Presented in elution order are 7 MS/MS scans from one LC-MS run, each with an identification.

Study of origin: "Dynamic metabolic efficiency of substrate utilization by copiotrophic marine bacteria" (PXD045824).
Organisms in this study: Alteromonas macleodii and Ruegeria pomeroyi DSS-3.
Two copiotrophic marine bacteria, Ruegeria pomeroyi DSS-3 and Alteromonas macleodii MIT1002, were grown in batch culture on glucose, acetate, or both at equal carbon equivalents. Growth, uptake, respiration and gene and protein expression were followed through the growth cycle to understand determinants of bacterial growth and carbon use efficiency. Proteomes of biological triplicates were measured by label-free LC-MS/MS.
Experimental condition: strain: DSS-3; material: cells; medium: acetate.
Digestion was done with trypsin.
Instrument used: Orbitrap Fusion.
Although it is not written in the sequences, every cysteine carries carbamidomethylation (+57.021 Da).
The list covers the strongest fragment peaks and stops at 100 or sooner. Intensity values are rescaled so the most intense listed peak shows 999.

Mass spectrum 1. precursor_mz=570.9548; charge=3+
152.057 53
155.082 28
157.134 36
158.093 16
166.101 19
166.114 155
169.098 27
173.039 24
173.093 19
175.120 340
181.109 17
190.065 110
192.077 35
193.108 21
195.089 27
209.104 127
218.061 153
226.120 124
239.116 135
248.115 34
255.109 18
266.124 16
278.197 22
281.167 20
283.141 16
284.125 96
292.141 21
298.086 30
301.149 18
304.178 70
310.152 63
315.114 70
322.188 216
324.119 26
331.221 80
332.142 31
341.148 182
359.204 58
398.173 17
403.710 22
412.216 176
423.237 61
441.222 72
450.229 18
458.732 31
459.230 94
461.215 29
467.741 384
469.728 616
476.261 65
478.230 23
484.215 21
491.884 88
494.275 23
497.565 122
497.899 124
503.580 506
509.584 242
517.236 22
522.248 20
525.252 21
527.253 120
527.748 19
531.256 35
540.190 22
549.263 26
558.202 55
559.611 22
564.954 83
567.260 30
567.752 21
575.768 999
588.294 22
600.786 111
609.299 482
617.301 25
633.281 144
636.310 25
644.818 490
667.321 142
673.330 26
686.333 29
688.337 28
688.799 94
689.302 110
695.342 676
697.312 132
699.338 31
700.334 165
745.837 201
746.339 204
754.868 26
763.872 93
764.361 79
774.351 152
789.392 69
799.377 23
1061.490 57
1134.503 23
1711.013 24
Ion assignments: 175.120 y1 +R, 331.221 y2 +R, 166.114 y2 2+, 403.710 y7 2+, 467.741 y8 2+ +Q, 525.252 y9 2+ +D, 609.299 y11 2+ +PA, 644.818 y12 2+ +A, 695.342 y13 2+ +T, 763.872 y14 2+ +H, 509.584 y14 3+, 322.188 b3 +LAH, 423.237 b4 +T, 494.275 b5 +A, 158.093 y1-NH3, 617.301 y5-NH3, 688.337 y6-NH3, 789.392 y7-NH3, 458.732 y8-H2O 2+, 459.230 y8-NH3 2+, 600.786 y11-NH3 2+, 636.310 y12-NH3 2+, 686.333 y13-H2O 2+, 754.868 y14-H2O 2+, 304.178 b3-H2O, 476.261 b5-H2O, 157.134 a2, 564.954 precursor-H2O 3+, 284.125 int PAD, 292.141 int AHT-H2O, 310.152 int AHT
ID: LAHTAPADQTASSERR [99%]
Chemical formula: C69H115N25O26; Bond coverage: 9 of 15; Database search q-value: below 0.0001; Species: Ruegeria pomeroyi; Measured neutral mass: 1709.843 Da; Stretches of unproven order: L1-A2, P6-A7, T10-E14
Probably co-isolated: CGPQDPDDRPEHER, charge 3, m/z 569.91; its peaks: 218.061 b2, 315.114 b3, 441.222 y3, 558.202 b5, 667.321 y5

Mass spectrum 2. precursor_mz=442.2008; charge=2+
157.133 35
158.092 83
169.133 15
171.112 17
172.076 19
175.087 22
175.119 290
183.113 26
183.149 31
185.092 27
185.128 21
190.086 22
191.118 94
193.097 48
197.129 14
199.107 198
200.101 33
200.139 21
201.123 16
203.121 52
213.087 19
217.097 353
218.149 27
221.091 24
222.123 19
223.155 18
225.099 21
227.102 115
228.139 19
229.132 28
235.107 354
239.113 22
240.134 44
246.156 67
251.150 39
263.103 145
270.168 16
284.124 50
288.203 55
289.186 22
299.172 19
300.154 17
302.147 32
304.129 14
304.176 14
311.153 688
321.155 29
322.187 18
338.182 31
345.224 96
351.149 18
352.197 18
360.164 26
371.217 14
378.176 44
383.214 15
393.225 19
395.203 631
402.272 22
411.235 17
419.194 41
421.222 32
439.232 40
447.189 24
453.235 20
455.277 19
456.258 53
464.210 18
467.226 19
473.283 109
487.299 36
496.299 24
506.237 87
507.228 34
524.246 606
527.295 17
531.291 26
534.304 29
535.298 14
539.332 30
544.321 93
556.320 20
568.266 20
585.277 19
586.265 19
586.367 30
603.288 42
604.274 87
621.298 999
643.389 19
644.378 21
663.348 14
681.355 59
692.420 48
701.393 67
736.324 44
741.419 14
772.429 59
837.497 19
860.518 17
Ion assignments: 175.119 y1 +R, 338.182 y2 +Y, 395.203 y3 +G, 524.246 y4 +E, 621.298 y5 +P, 311.153 y5 2+, 736.324 y6 +D, 263.103 b2 +FD, 158.092 y1-NH3, 321.155 y2-NH3, 378.176 y3-NH3, 506.237 y4-H2O, 603.288 y5-H2O, 604.274 y5-NH3, 302.147 y5-H2O 2+, 235.107 a2, 185.092 int DP-CO, 193.097 int GY-CO, 199.107 int PE-CO, 213.087 int DP, 221.091 int GY, 227.102 int PE, 284.124 int PEG, 447.189 int PEGY
ID: FDPEGYR [99%]
Chemical formula: C40H54N10O13; Bond coverage: 6 of 6; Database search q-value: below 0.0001; Species: Ruegeria pomeroyi; Measured neutral mass: 882.387 Da; Stretches of unproven order: none
Probably co-isolated: LTHSIEVAQVAR, charge 3, m/z 441.92; its peaks: 246.156 y2, 345.224 y3, 352.197 b3, 439.232 b4, 473.283 y4, 544.321 y5, 643.389 y6, 681.355 b6, 772.429 y7

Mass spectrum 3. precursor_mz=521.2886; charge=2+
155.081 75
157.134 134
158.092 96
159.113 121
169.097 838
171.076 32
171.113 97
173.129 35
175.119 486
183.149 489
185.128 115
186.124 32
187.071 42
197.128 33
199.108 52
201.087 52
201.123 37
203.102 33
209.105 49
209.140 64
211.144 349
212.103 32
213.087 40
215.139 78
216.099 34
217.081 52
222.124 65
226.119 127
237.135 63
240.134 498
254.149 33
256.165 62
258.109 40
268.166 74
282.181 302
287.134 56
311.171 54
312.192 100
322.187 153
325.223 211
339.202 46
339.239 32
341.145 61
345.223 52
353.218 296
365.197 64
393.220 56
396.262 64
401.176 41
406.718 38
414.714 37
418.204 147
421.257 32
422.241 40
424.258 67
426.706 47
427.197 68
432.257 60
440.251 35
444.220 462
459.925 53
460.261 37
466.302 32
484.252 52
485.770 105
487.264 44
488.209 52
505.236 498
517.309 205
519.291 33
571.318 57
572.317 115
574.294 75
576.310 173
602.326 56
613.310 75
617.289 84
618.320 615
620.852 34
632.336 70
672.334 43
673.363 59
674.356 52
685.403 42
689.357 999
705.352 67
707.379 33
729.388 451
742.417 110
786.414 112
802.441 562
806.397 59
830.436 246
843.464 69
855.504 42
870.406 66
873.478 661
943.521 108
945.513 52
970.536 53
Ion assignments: 175.119 y1 +R, 418.204 y4 +GGE, 505.236 y5 +S, 618.320 y6 +L, 689.357 y7 +A, 802.441 y8 +L, 873.478 y9 +A, 970.536 y10 +P, 485.770 y10 2+, 169.097 b2 +AP, 240.134 b3 +A, 353.218 b4 +L, 424.258 b5 +A, 158.092 y1-NH3, 287.134 y2-NH3, 401.176 y4-NH3, 488.209 y5-NH3, 672.334 y7-NH3, 222.124 b3-H2O, 325.223 a4, 396.262 a5, 157.134 int AL-CO, 173.129 int LS-CO, 185.128 int AL, 187.071 int GE, 201.123 int LS, 256.165 int ALA, 282.181 int PAL, 466.302 int PALAL
ID: APALALSGGER [99%]
Chemical formula: C44H76N14O15; Bond coverage: 8 of 10; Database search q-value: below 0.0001; Species: Ruegeria pomeroyi; Measured neutral mass: 1040.563 Da; Stretches of unproven order: G8-E10
Probably co-isolated: PLTPDQITR, charge 2, m/z 520.79; its peaks: 211.144 b2, 312.192 b3, 517.309 y4, 632.336 y5, 729.388 y6, 830.436 y7, 943.521 y8

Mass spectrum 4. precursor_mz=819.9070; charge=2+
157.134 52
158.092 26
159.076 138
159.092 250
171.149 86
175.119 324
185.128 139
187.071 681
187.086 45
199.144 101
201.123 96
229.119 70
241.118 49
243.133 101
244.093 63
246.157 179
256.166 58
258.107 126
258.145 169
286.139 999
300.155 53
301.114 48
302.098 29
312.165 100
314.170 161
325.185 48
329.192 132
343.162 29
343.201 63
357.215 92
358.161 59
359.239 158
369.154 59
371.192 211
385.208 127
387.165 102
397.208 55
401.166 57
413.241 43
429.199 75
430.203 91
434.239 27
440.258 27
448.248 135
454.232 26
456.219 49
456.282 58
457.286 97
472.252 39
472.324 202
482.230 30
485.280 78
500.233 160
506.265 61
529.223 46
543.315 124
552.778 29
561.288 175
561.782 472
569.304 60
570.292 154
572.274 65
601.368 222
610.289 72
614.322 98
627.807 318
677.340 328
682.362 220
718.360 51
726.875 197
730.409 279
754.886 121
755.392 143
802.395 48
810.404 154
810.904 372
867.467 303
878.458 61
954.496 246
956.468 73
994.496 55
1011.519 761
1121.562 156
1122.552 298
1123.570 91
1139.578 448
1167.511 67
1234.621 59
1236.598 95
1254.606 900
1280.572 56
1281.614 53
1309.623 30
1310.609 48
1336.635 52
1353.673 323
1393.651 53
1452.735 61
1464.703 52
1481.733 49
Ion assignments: 175.119 y1 +R, 246.157 y2 +A, 359.239 y3 +L, 472.324 y4 +L, 601.368 y5 +E, 730.409 y6 +E, 867.467 y7 +H, 434.239 y7 2+, 954.496 y8 +S, 1011.519 y9 +G, 506.265 y9 2+, 1139.578 y10 +Q, 570.292 y10 2+, 1254.606 y11 +D, 627.807 y11 2+, 1353.673 y12 +V, 677.340 y12 2+, 1452.735 y13 +V, 726.875 y13 2+, 187.071 b2 +GE, 286.139 b3 +V, 385.208 b4 +V, 500.233 b5 +D, 1280.572 b12, 1393.651 b13 +L, 1464.703 b14 +A, 158.092 y1-NH3, 994.496 y9-NH3, 1121.562 y10-H2O, 1122.552 y10-NH3, 561.288 y10-H2O 2+, 561.782 y10-NH3 2+, 1236.598 y11-H2O, 718.360 y13-NH3 2+, 159.076 a2, 258.145 a3, 357.215 a4, 810.904 precursor-H2O 2+, 157.134 int LA-CO, 171.149 int VV-CO, 185.128 int LA, 199.144 int VV, 201.123 int EV-CO, 229.119 int EV, 243.133 int EL, 244.093 int DQ, 301.114 int DQG, 314.170 int VVD, 343.162 int VDQ
ID: GEVVDQGSHEELLAR [99%]
Chemical formula: C68H111N21O26; Bond coverage: 13 of 14; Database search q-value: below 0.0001; Species: Ruegeria pomeroyi; Measured neutral mass: 1637.799 Da; Stretches of unproven order: G1-E2
Probably co-isolated: EAWLNEGRPQQPGR, charge 2, m/z 819.41; its peaks: 329.192 y3, 387.165 b3, 682.362 y6, 1309.623 b11

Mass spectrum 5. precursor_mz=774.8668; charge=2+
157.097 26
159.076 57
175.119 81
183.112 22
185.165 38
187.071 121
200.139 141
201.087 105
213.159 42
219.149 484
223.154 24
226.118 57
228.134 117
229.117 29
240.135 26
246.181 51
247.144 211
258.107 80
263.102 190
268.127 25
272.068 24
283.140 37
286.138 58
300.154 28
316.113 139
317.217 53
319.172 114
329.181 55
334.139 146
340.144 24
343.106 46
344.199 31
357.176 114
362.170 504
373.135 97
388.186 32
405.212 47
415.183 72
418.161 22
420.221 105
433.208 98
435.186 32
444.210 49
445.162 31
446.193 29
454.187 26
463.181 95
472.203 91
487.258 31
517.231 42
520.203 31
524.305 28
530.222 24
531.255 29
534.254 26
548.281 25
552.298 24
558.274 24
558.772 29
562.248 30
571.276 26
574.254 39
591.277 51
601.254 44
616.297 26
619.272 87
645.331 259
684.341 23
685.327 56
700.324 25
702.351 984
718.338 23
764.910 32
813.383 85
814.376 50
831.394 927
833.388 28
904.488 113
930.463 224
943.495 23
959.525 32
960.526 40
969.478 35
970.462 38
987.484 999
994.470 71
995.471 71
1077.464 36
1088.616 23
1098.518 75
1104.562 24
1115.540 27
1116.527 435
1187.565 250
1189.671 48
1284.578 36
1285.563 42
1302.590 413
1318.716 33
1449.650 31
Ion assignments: 175.119 y1 +R, 319.172 y3 +GS, 420.221 y4 +T, 548.281 y5 +Q, 645.331 y6 +P, 702.351 y7 +G, 831.394 y8 +E, 930.463 y9 +V, 987.484 y10 +G, 1116.527 y11 +E, 558.772 y11 2+, 1187.565 y12 +A, 1302.590 y13 +D, 1449.650 y14 +F, 247.144 b2 +VF, 362.170 b3 +D, 433.208 b4 +A, 562.248 b5 +E, 619.272 b6 +G, 718.338 b7 +V, 531.255 y5-NH3, 684.341 y7-H2O, 685.327 y7-NH3, 813.383 y8-H2O, 814.376 y8-NH3, 969.478 y10-H2O, 970.462 y10-NH3, 1098.518 y11-H2O, 1284.578 y13-H2O, 1285.563 y13-NH3, 700.324 b7-H2O, 219.149 a2, 405.212 a4, 534.254 a5, 591.277 a6, 157.097 int GV, 159.076 int TG, 187.071 int DA, 201.087 int AE, 226.118 int PQ, 229.117 int VE, 258.107 int AEG, 263.102 int FD, 268.127 int EGV-H2O, 283.140 int GPQ, 286.138 int EGV, 316.113 int DAE, 334.139 int FDA, 357.176 int AEGV, 373.135 int DAEG, 415.183 int EGVE, 463.181 int FDAE
ID: VFDAEGVEGPQTGSR [99%]
Chemical formula: C65H101N19O25; Bond coverage: 13 of 14; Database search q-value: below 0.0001; Species: Ruegeria pomeroyi; Measured neutral mass: 1547.719 Da; Stretches of unproven order: G13-S14

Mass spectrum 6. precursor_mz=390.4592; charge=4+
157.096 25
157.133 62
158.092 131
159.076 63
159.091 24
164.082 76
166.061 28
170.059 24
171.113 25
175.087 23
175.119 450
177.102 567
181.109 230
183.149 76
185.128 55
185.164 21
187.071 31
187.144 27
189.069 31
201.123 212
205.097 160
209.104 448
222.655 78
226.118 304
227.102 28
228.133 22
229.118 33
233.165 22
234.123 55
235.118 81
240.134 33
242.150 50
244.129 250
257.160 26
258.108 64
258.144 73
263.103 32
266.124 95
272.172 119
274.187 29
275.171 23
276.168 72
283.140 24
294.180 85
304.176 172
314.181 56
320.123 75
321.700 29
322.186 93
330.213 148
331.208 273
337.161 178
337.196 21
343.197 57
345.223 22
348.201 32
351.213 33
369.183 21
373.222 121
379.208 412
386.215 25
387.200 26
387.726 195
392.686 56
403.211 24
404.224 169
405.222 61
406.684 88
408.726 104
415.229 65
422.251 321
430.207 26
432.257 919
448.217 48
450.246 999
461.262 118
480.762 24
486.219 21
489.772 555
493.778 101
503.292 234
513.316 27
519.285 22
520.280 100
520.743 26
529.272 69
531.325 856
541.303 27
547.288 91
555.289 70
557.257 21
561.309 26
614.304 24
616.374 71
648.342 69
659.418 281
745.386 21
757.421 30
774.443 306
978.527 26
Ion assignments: 175.119 y1 +R, 274.187 y2 +V, 331.208 y3 +G, 432.257 y4 +T, 531.325 y5 +V, 659.418 y6 +K, 330.213 y6 2+, 774.443 y7 +D, 387.726 y7 2+, 461.262 y8 2+ +F, 978.527 y9 +G, 489.772 y9 2+, 555.289 y10 2+ +M, 209.104 b2 +HA, 322.186 b3 +L, 379.208 b4 +G, 450.246 b5 +A, 158.092 y1-NH3, 257.160 y2-NH3, 314.181 y3-NH3, 415.229 y4-NH3, 513.316 y5-H2O, 321.700 y6-NH3 2+, 757.421 y7-NH3, 480.762 y9-H2O 2+, 304.176 b3-H2O, 181.109 a2, 351.213 a4, 422.251 a5, 520.280 precursor 3+, 157.096 int GV, 157.133 int AL-CO, 159.076 int TG, 171.113 int LG, 177.102 int GF-CO, 185.128 int AL, 189.069 int MG, 201.123 int VT, 205.097 int GF, 240.134 int VTG-H2O, 242.150 int ALG, 244.129 int DK, 258.144 int VTG, 263.103 int FD, 320.123 int GFD, 343.197 int DKV, 448.217 int GFDK
ID: HALGAMGFDKVTGVR [99%]
Chemical formula: C68H111N21O19S; Bond coverage: 13 of 14; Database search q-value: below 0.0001; Species: Ruegeria pomeroyi; Measured neutral mass: 1557.808 Da; Stretches of unproven order: H1-A2

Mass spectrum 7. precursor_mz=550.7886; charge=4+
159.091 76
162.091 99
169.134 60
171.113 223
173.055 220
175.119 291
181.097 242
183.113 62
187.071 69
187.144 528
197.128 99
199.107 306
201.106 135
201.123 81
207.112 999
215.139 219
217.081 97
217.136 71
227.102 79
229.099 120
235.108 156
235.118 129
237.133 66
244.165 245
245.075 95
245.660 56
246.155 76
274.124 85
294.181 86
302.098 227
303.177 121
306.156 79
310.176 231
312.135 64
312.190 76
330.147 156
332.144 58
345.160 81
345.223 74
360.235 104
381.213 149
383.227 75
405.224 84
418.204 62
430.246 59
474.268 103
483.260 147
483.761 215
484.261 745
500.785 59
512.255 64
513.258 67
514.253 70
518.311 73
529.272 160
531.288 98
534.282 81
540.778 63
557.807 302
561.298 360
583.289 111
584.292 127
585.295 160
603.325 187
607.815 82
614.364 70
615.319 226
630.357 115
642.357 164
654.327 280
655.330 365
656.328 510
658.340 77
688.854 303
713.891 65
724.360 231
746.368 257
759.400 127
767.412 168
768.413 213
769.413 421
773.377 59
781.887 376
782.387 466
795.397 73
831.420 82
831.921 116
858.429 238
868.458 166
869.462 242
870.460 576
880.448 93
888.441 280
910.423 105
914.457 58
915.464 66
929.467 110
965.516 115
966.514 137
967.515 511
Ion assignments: 244.165 y2 +PK, 430.246 y3 +W, 603.325 y10 2+, 306.156 b3 +APH, 405.224 b4 +V, 518.311 b5 +I, 207.112 y3-NH3 2+, 159.091 immonium W
ID: APHVIAGDYAPHSQVNIWPK [90%]
Chemical formula: C102H150N28O27; Bond coverage: 6 of 19; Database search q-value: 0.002; Species: Ruegeria pomeroyi; Measured neutral mass: 2199.125 Da; Stretches of unproven order: A1-H3, A6-A10, P11-I17, P19-K20
Probably co-isolated: RDLGSLTDAYSEVAR, charge 3, m/z 551.61; its peaks: 175.119 y1, 246.155 y2, 345.223 y3, 474.268 y4, 529.272 b5, 561.298 y5, 642.357 b6, 724.360 y6, 795.397 y7, 858.429 b8, 910.423 y8, 929.467 b9